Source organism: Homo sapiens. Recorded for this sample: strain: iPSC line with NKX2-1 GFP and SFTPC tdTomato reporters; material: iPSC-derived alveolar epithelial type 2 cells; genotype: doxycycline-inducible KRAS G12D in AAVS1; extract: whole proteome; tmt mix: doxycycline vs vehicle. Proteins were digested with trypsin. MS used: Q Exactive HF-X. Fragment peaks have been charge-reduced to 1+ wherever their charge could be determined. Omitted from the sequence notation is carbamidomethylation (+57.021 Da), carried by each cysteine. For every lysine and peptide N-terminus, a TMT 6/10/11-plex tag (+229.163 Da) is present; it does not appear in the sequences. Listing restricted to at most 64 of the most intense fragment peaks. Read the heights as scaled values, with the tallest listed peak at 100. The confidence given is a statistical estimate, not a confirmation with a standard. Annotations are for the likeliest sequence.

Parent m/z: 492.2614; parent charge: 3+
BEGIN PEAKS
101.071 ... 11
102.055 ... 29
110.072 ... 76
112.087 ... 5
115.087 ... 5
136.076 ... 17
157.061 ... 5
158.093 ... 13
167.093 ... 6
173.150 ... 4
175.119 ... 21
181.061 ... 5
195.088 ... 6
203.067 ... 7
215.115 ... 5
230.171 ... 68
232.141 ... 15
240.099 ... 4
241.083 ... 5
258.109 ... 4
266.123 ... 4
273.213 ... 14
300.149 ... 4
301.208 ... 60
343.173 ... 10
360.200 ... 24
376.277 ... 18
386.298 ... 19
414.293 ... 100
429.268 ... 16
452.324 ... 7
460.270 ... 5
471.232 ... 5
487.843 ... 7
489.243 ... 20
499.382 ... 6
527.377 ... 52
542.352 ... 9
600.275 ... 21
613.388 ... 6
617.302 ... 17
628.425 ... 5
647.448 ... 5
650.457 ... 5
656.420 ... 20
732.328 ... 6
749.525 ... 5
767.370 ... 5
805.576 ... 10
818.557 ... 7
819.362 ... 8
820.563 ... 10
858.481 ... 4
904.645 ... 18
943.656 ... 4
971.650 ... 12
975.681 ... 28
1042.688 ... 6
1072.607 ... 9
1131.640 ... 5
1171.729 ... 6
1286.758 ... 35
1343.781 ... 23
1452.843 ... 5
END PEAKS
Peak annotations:
101.071 immonium Q
102.055 immonium E
112.087 immonium R-NH3
158.093 y1-NH3
175.119 y1
203.067 internal-SD
215.115 y2-NH3
230.171 cleaved tag
232.141 y2
240.099 internal-QE-H2O
258.109 internal-QE
273.213 a1
300.149 y5-H2O++
301.208 b1
343.173 y3-NH3
360.200 y3
386.298 a2
414.293 b2
471.232 y4-H2O
489.243 y4
499.382 a3
527.377 b3
600.275 y5-NH3
617.302 y5
628.425 a4
656.420 b4
732.328 y6
819.362 y7
858.481 b6
First choice: AIIESDQEQGR [high]
PTMs: only the fixed ones | Formula: C58[13C]4H104N17[15N]O23 | Theoretical neutral mass: 1473.7626 Da | Error: -0.2 ppm | Backbone bonds with an ion: 10 of 10 | Protein's organism: Homo sapiens | Precursor neutral mass: 1473.762 Da | Residues whose order the peaks leave open: none